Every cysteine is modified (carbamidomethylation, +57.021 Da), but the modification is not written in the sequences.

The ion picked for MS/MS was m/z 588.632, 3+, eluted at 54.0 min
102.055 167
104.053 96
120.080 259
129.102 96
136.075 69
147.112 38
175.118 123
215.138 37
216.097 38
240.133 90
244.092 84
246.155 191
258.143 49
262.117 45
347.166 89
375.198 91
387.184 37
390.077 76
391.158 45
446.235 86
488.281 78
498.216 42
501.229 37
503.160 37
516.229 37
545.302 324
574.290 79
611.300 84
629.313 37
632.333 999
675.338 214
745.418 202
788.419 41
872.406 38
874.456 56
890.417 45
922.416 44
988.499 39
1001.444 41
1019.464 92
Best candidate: EKEEIFNELSGLEAR, high
Elemental formula: C76H122N20O28
Share of listed intensity explained: 77%
Backbone bonds with an ion: 13 of 14
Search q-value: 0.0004
Neutral mass: 1762.874 Da
Order taken from the database: E1-K2
Annotated peaks: 102.055 (a1), 120.080 (immonium F), 175.118 (y1), 216.097 (int. NE-CO), 240.133 (b2-H2O), 244.092 (int. NE), 246.155 (y2), 258.143 (b2), 262.117 (int. FN), 375.198 (y3), 387.184 (b3), 391.158 (int. FNE), 488.281 (y4), 498.216 (b4-H2O), 501.229 (b8-H2O++), 516.229 (b4), 545.302 (y5), 611.300 (b5-H2O), 629.313 (b5), 632.333 (y6), 745.418 (y7), 872.406 (b7-H2O), 874.456 (y8), 890.417 (b7), 988.499 (y9), 1001.444 (b8-H2O), 1019.464 (b8)

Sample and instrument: Sample species: Actinia fragacea. Experimental condition: extract: SDT buffer protein extract, trypsin digest. Proteins were subjected to digestion with trypsin. MS/MS on Q Exactive HF, fragmentation by HCD.